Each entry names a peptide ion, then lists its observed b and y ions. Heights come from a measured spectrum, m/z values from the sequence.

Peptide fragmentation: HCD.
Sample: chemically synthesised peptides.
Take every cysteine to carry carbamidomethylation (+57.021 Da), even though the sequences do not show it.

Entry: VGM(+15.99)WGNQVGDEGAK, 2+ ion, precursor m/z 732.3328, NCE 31
147.11 : 137 y1; 157.10 : 109 b2; 218.15 : 36 y2; 275.17 : 196 y3; 304.13 : 507 b3;
404.21 : 307 y4; 490.21 : 57 b4; 519.24 : 99 y5; 547.23 : 79 b5; 576.26 : 856 y6;
580.77 : 207 y11(2+); 654.29 : 112 y12(2+); 661.28 : 46 b6; 675.33 : 455 y7; 682.80 : 90 y13(2+);
789.33 : 76 b7; 803.39 : 187 y8; 917.43 : 337 y9; 974.45 : 1000 y10; 1160.53 : 659 y11;
1364.59 : 50 y13

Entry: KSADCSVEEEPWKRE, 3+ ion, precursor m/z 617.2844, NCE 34
148.06 : 72 y1; 216.13 : 42 b2; 216.63 : 3 y3(2+); 281.62 : 15 b5(2+); 287.17 : 28 b3;
304.16 : 195 y2; 309.67 : 24 y4(2+); 358.20 : 779 y5(2+); 374.67 : 12 b7(2+); 402.20 : 107 b4;
422.72 : 44 y6(2+); 432.26 : 218 y3; 439.19 : 23 b8(2+); 487.24 : 43 y7(2+); 503.71 : 11 b9(2+);
551.76 : 48 y8(2+); 562.23 : 65 b5; 601.30 : 46 y9(2+); 618.34 : 253 y4; 644.81 : 50 y10(2+);
649.26 : 204 b6; 715.39 : 1000 y5; 724.83 : 108 y11(2+); 748.33 : 183 b7; 773.85 : 9 b13(2+);
782.34 : 48 y12(2+); 817.86 : 89 y13(2+); 844.43 : 171 y6; 861.38 : 178 y14(2+); 877.37 : 130 b8;
973.47 : 184 y7; 1006.41 : 85 b9; 1102.52 : 179 y8; 1135.46 : 32 b10; 1201.58 : 32 y9;
1288.62 : 10 y10

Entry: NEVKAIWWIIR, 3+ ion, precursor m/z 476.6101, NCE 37
175.12 : 471 y1; 201.15 : 18 y3(2+); 244.09 : 231 b2; 288.20 : 439 y2; 294.19 : 14 y4(2+);
343.16 : 156 b3; 387.23 : 10 y5(2+); 401.29 : 966 y3; 542.29 : 177 b5; 587.37 : 1000 y4;
627.36 : 78 b10(2+); 655.38 : 65 b6; 773.45 : 319 y5; 841.46 : 15 b7; 886.53 : 107 y6;
957.57 : 214 y7; 1085.66 : 25 y8

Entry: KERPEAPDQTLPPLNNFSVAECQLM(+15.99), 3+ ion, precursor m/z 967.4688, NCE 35
166.05 : 1000 y1; 258.14 : 18 b2; 279.14 : 539 y2; 356.19 : 13 b6(2+); 404.72 : 28 b7(2+);
407.20 : 45 y3; 414.25 : 93 b3; 462.23 : 114 b8(2+); 526.26 : 146 b9(2+); 567.23 : 70 y4;
576.79 : 364 b10(2+); 633.33 : 370 b11(2+); 640.34 : 118 b5; 681.85 : 43 b12(2+); 711.38 : 196 b6;
767.31 : 20 y6; 786.92 : 47 b14(2+); 808.43 : 28 b7; 900.97 : 28 b16(2+); 923.46 : 174 b8;
974.50 : 31 b17(2+); 1018.02 : 33 b18(2+); 1051.52 : 62 b9; 1067.55 : 23 b19(2+); 1152.56 : 58 b10;
1247.61 : 32 b22(2+); 1265.65 : 169 b11

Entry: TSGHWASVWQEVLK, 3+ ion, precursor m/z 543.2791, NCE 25
147.11 : 119 y1; 189.09 : 56 b2; 260.20 : 85 y2; 285.13 : 8 b5(2+); 308.69 : 36 y5(2+);
320.65 : 42 b6(2+); 359.27 : 60 y3; 364.16 : 94 b7(2+); 383.17 : 37 b4; 401.73 : 531 y6(2+);
413.70 : 63 b8(2+); 451.26 : 73 y7(2+); 488.31 : 231 y4; 494.78 : 12 y8(2+); 506.74 : 99 b9(2+);
530.30 : 2 y9(2+); 569.25 : 46 b5; 570.76 : 40 b10(2+); 616.37 : 578 y5; 623.33 : 3 y10(2+);
635.29 : 87 b11(2+); 640.28 : 130 b6; 684.82 : 28 b12(2+); 691.86 : 17 y11(2+); 720.38 : 147 y12(2+);
727.32 : 397 b7; 741.36 : 11 b13(2+); 763.89 : 162 y13(2+); 802.45 : 1000 y6; 826.38 : 385 b8;
901.51 : 80 y7; 988.55 : 75 y8; 1012.46 : 41 b9; 1059.58 : 19 y9; 1140.52 : 4 b10;
1245.66 : 16 y10; 1269.56 : 7 b11; 1368.63 : 5 b12

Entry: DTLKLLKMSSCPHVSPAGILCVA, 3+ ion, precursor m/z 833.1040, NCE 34
189.12 : 399 y2; 217.08 : 108 b2; 330.17 : 63 b3; 349.15 : 275 y3; 458.26 : 104 b4;
462.24 : 31 y4; 571.34 : 319 b5; 632.34 : 27 y6; 684.43 : 238 b6; 756.39 : 175 b13(2+);
805.92 : 270 b14(2+); 812.52 : 68 b7; 849.44 : 359 b15(2+); 897.97 : 30 b16(2+); 933.48 : 114 b17(2+);
943.56 : 64 b8; 961.99 : 1000 b18(2+); 1018.54 : 725 b19(2+); 1030.60 : 41 b9; 1075.08 : 290 b20(2+);
1155.09 : 63 b21(2+); 1277.66 : 48 b11

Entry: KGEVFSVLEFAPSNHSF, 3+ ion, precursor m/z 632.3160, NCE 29
166.09 : 162 y1; 253.12 : 15 y2; 315.17 : 15 b3; 344.66 : 480 y6(2+); 380.17 : 67 y7(2+);
390.18 : 48 y3; 414.23 : 33 b4; 430.75 : 74 b8(2+); 495.27 : 108 b9(2+); 504.22 : 20 y4;
561.30 : 47 b5; 568.80 : 28 b10(2+); 591.25 : 63 y5; 604.32 : 19 b11(2+); 648.34 : 52 b6;
688.30 : 1000 y6; 747.40 : 388 b7; 759.34 : 193 y7; 860.49 : 209 b8; 906.41 : 150 y8;
989.53 : 604 b9; 1035.45 : 55 y9; 1136.60 : 122 b10; 1207.64 : 73 b11

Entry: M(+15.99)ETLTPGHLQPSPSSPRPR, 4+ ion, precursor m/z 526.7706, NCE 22
277.09 : 427 b2; 378.13 : 126 b3; 442.20 : 399 b8(2+); 453.58 : 28 y12(3+); 490.77 : 254 y9(2+);
498.74 : 113 b9(2+); 504.94 : 917 y14(3+); 538.62 : 652 y15(3+); 554.80 : 118 y10(2+); 576.32 : 359 y16(3+);
610.00 : 1000 y17(3+); 611.34 : 115 y11(2+); 653.01 : 153 y18(3+); 756.91 : 98 y14(2+)